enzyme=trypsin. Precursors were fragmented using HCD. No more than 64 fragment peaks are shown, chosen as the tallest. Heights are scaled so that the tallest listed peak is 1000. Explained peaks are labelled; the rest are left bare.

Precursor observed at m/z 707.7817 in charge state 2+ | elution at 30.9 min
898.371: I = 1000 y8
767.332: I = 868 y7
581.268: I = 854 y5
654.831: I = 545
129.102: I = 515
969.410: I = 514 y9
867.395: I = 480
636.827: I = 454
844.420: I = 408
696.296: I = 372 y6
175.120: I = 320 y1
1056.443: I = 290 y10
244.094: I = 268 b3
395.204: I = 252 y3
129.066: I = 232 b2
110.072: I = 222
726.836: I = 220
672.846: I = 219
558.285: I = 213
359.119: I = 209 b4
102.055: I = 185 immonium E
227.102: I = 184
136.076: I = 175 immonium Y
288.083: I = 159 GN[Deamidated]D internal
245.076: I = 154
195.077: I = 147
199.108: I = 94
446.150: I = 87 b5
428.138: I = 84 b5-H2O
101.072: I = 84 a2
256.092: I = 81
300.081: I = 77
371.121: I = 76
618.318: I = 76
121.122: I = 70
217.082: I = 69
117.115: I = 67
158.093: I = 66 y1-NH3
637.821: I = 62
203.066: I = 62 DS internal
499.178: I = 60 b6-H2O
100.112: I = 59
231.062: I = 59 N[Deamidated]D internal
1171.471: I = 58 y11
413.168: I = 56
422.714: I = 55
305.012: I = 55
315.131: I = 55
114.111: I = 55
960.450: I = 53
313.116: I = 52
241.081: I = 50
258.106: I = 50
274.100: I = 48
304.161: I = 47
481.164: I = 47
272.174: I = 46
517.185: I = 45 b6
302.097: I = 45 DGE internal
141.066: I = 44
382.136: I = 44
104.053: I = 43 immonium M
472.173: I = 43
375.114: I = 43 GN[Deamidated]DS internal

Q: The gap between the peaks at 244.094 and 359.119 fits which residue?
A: For a gap of 115.025, the match is aspartate (D), with residue mass 115.027.

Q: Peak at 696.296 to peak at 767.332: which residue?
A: The spacing of 71.036 matches alanine (A), whose residue mass is 71.037.

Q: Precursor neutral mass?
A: From (m/z − 1.00728) × 2 we get 1413.549 Da.

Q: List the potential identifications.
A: AGN[Deamidated]DSAMADGEGYR, 99%

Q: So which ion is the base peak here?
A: The peak at m/z 898.371 belongs to y8, i.e. the last 8 residues (MADGEGYR), charge 1+.

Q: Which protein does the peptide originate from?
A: Acyl-coenzyme A thioesterase 11 (ACOT11, Q8WXI4), residues 29 to 42.

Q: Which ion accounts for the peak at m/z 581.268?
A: The annotation at m/z 581.268 is y5, which stands for the last 5 residues (GEGYR), charge 1+.

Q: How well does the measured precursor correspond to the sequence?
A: The theoretical value, m/z 707.7806, yields a relative error of +1.5 ppm.